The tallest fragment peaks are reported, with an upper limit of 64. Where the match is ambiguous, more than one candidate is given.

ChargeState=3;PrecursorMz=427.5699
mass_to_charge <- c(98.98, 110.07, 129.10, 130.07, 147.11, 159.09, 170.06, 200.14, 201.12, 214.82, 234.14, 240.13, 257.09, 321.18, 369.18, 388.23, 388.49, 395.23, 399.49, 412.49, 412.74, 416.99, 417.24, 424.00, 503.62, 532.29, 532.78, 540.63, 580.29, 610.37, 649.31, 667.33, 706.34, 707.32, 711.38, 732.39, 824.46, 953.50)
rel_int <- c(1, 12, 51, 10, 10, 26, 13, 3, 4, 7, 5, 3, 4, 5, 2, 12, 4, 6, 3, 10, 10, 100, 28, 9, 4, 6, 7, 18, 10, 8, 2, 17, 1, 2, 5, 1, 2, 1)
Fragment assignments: 147.11: y1 +K | 234.14: y2 +S | 711.38: y6 | 824.46: y7 +I | 412.74: y7²⁺ | 953.50: y8 +E | 200.14: b2 +AK | 129.10: y1-H2O | 532.29: y9-H2O²⁺ | 532.78: y9-NH3²⁺
Matches:
* AKQEITYRGSK (prob. 0.90)
PTMs: none; Elemental formula: C55H93N17O18; Theoretical neutral mass: 1279.6884 Da; Precursor mass error: -0.5 ppm; Intensity explained: 24%; Backbone bonds with an ion: 6 of 10; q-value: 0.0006; From protein: LINE-1 type transposase domain-containing protein 1 (L1td1, Q587J6); Organism: Mus musculus; Measured neutral mass: 1279.688 Da; Order taken from the database: A1-K2, T6-G9

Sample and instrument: Species of origin: Mus musculus. Recorded for this sample: material: nuclear extract; extract: GFP-trap immunoprecipitate. The sample was digested using trypsin. Which instrument and fragmentation? Q Exactive HF-X and HCD.